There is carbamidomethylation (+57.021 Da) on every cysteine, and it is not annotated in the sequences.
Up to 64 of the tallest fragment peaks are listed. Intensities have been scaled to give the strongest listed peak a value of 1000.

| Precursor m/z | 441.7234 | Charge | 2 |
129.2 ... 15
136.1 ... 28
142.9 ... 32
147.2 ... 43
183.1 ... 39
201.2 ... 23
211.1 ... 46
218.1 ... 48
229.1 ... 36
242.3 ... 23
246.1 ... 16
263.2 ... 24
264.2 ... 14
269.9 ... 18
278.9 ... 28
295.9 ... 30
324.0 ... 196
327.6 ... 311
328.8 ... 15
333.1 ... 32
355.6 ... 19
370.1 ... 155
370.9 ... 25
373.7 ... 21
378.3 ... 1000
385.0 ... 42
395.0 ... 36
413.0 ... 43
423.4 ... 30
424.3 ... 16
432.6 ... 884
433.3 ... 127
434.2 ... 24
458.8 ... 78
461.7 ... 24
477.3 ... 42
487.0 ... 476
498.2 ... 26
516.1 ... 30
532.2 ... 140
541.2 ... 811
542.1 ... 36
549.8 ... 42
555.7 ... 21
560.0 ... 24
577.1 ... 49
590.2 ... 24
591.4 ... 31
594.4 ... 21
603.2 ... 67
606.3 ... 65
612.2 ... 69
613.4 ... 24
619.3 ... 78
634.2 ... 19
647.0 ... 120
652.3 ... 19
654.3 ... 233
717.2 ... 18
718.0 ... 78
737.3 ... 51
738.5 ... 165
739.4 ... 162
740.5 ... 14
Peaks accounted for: 136.1 immonium Y, 147.2 y1, 211.1 b2-H2O, 218.1 y2, 229.1 b2, 327.6 y5++, 378.3 y3, 432.6 precursor-H2O++, 541.2 y4, 542.1 y4 isotope, 654.3 y5
Putative peptide: EVLYCAK [95%]
Chemical formula: C39H63N9O12S
Calculated mass: 881.4317 Da
Error: +0.6 ppm
Bond coverage: 5 of 6
Stretches of unproven order: E1-V2

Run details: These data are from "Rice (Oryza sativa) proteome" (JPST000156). Sample from Oryza sativa. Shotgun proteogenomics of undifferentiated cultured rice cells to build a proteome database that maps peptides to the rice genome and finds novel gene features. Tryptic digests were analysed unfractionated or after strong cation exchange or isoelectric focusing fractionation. Conditions of this sample: material: undifferentiated cultured cells; extract: tryptic digest; fraction: SCX fraction 2. The peptides come from proteins digested with trypsin. Instrument used: LTQ Orbitrap. Fragment m/z values are accurate only to about 0.5.